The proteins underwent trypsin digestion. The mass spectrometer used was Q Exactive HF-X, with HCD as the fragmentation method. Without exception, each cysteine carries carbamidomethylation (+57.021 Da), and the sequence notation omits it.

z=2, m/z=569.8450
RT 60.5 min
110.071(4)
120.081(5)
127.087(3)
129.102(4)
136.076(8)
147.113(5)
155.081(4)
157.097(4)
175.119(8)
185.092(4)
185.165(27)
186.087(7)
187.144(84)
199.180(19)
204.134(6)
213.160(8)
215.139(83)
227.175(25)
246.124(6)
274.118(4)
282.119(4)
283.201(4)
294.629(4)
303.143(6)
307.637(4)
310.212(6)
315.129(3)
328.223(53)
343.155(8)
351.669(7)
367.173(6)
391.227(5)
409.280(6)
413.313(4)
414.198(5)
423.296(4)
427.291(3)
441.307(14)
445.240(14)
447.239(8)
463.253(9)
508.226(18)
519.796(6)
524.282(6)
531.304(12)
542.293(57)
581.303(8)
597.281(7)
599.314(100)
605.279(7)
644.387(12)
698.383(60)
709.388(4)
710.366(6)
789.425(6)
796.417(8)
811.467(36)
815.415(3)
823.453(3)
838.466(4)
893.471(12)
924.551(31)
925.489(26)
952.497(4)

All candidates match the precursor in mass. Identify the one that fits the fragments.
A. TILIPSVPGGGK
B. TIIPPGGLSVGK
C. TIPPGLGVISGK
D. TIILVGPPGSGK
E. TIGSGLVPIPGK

D fits best.

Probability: 99%
Peak assignments: [(599.314, "y7"), (187.144, "a2"), (215.139, "b2"), (698.383, "y8"), (542.293, "y6"), (328.223, "b3"), (811.467, "y9"), (924.551, "y10"), (185.165, "int. LV-CO"), (227.175, "int. II"), (199.180, "int. II-CO"), (441.307, "b4"), (445.240, "y5"), (213.160, "int. LV"), (581.303, "y7-H2O"), (204.134, "y2"), (524.282, "y6-H2O"), (310.212, "b3-H2O"), (147.113, "y1"), (155.081, "int. GP"), (129.102, "y1-H2O"), (413.313, "a4"), (423.296, "b4-H2O"), (157.097, "int. VG"), (127.087, "int. GP-CO")]
Probable co-eluting peptide: GQELLYAGMR, charge 2, m/z 569.29; its peaks: y1 175.119, b2 186.087, b3 315.129, y5 597.281, y6 710.366, y7 823.453, y8 952.497